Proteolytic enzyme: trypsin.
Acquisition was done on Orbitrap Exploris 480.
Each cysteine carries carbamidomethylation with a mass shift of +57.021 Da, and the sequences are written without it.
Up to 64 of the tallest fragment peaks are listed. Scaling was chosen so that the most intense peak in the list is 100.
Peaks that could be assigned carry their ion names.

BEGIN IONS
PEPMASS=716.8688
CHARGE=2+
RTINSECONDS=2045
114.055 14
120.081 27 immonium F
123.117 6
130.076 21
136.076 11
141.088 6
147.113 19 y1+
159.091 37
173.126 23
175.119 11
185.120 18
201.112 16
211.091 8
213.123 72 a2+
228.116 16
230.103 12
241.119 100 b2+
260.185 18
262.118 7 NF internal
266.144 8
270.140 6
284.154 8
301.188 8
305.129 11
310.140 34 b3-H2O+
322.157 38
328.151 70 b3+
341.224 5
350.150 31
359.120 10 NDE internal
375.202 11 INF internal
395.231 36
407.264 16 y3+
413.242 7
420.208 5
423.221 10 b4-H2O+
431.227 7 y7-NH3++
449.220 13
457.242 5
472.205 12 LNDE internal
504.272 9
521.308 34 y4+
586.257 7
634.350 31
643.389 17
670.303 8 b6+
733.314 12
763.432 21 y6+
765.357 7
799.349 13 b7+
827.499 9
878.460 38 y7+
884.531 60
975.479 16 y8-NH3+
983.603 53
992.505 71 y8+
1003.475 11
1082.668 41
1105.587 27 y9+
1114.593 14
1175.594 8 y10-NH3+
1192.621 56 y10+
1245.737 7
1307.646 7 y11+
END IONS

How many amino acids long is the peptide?
Length: 12 residues.

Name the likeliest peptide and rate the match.
[+26.0157]-VDSLNDEINFLK [highly likely]

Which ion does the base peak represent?
The ion b2+ accounts for m/z 241.119: the first 2 residues (VD), charge 1+.

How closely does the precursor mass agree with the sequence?
theoretical_mz=716.8696; error=-1.1 ppm.

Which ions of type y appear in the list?
y1, y3, y4, y6, y7, y8, y9, y10 and y11.

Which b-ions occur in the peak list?
b2, b3, b6 and b7.